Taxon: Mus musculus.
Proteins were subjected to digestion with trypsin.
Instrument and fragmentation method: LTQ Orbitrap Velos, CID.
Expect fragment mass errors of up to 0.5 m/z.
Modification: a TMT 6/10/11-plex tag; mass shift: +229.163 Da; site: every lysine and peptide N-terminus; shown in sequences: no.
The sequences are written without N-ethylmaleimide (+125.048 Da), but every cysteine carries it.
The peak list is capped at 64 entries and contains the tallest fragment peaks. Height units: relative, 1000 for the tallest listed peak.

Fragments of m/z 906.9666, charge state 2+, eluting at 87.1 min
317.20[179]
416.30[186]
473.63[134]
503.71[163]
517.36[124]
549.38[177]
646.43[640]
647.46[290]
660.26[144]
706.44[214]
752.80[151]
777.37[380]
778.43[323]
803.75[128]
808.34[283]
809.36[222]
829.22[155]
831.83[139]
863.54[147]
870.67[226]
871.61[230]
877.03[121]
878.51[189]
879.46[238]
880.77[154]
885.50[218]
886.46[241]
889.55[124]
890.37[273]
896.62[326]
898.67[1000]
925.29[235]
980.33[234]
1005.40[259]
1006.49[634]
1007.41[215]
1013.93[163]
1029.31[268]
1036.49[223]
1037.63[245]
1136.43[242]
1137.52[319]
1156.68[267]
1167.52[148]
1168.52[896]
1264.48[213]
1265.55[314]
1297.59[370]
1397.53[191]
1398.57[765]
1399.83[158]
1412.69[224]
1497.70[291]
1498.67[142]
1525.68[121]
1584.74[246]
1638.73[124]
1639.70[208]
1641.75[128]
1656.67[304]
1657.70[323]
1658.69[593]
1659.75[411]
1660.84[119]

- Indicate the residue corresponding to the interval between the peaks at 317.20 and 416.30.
  Spacing 99.10 -> valine (V), residue mass 99.07.

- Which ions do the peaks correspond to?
  549.38 y4; 808.34 y6; 1036.49 y8; 1167.52 y9; 1397.53 y11; 317.20 b1; 416.30 b2; 517.36 b3; 646.43 b4; 777.37 b5; 1005.40 b7; 1136.43 b8; 1264.48 b9; 1638.73 b12; 660.26 y5-NH3; 890.37 y7-NH3; 647.46 b4 13C

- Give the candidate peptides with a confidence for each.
  SVTEMEVMQFLNR, probability 0.99

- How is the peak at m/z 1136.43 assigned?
  The annotation at m/z 1136.43 is b8, which stands for the first 8 residues (SVTEMEVM), charge 1+.

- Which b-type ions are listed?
  b1, b2, b3, b4, b5, b7, b8, b9 and b12.

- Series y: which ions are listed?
  y4, y6, y8, y9 and y11.

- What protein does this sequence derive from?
  Telomerase protein component 1 (Tep1, P97499), residues 1012 to 1024.